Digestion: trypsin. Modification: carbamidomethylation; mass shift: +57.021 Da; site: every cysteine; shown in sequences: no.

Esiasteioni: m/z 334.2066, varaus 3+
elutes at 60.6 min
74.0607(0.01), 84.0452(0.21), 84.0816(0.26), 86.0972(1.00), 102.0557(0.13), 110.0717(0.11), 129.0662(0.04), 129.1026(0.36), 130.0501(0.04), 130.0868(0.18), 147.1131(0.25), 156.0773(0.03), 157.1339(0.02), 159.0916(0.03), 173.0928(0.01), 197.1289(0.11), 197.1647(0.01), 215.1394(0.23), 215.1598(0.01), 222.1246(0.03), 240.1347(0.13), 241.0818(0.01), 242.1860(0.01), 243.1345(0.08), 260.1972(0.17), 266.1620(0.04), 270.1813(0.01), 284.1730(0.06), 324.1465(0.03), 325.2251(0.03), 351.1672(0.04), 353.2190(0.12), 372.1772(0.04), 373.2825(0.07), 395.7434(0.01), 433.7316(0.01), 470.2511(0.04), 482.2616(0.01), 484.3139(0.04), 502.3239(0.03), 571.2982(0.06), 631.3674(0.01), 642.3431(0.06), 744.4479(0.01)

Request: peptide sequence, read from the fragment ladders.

The precursor, m/z 334.2066 with charge state 3+, has neutral mass 999.598 Da.

y ladder from the C-terminus, baseline water + proton = 19.018:
y1 147.1131: +128.0953 = K
y2 260.1972: +113.0841 = L/I
y3 373.2825: +113.0853 = L/I
y4 502.3239: +129.0414 = E
y5 631.3674: +129.0435 = E
y6 744.4479: +113.0805 = L/I
Last y ion to whole peptide (MH+): 256.16 = tentatively K + Q, order unknown

Together the steps give (256.16 Da)LEELLK, with each open stretch written as its mass. L stands for leucine or isoleucine, which have the same mass.

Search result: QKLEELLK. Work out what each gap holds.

256.16 Da is QK, whose residues add up to 256.154.
The whole peptide comes to 999.596 Da, against 999.598 measured.

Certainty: 99%
Assigned peaks:
- y1, 147.1131
- y1++, 74.0607
- y2, 260.1972
- y3, 373.2825
- y4, 502.3239
- y5, 631.3674
- y6, 744.4479
- y1-H2O, 129.1026
- y1-NH3, 130.0868
- y2-H2O, 242.1860
- y4-H2O, 484.3139
- b2-NH3, 240.1347
- b3-NH3, 353.2190
- b4-NH3, 482.2616
- internal-LE-CO, 215.1394
- internal-LE, 243.1345
- internal-LEE, 372.1772
- Imm-E-H2O, 84.0452
- Imm-K-NH3, 84.0816
- Imm-L/I, 86.0972
- Imm-E, 102.0557